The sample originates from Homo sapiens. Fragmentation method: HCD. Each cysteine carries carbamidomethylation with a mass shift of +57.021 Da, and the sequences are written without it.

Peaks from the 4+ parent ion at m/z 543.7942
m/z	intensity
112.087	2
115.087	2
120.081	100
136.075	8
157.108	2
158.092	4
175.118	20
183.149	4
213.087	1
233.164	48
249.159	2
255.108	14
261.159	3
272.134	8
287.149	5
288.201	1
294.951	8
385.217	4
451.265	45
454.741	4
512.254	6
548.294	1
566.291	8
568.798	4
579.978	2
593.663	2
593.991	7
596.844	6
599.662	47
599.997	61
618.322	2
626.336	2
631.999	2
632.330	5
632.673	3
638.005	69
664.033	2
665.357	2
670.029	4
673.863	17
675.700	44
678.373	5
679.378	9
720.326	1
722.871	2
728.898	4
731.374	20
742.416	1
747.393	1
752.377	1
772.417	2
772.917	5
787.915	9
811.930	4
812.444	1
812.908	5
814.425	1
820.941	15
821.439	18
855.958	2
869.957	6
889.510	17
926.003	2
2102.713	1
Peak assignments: y1 +R at 175.118, y2 +L at 288.201, y3 +Y at 451.265, y4 +D at 566.291, y5 +L at 679.378, y7 +PI at 889.510, y9^2 +FR at 596.844, y10^2 +Y at 678.373, y11^2 +T at 728.898, y12^2 +S at 772.417, y13^2 +P at 820.941, y14^3 +R at 599.662, y15^3 +D at 638.005, y16^3 +I at 675.700, b2 +FI at 261.159, b12^2 at 747.393, y1-H2O at 157.108, y1-NH3 at 158.092, y13-H2O^2 at 811.930, a2 at 233.164, internal-DR at 272.134, internal-IDR at 385.217, imm R-NH3 at 112.087, imm F at 120.081, imm Y at 136.075, y14^3 M+1 at 599.997, y13^2 M+1 at 821.439
Putative IDs:
1) FIDRPSTYFRPILDYLR - very strong
Formula: C103H154N26O26
Calculated monoisotopic mass: 2171.1528 Da
Matched intensity: 78%
Bonds covered: 14 of 16
Protein's organism: Homo sapiens
Measured neutral mass: 2171.148 Da
Order not shown by the fragments: F9-R10, P11-I12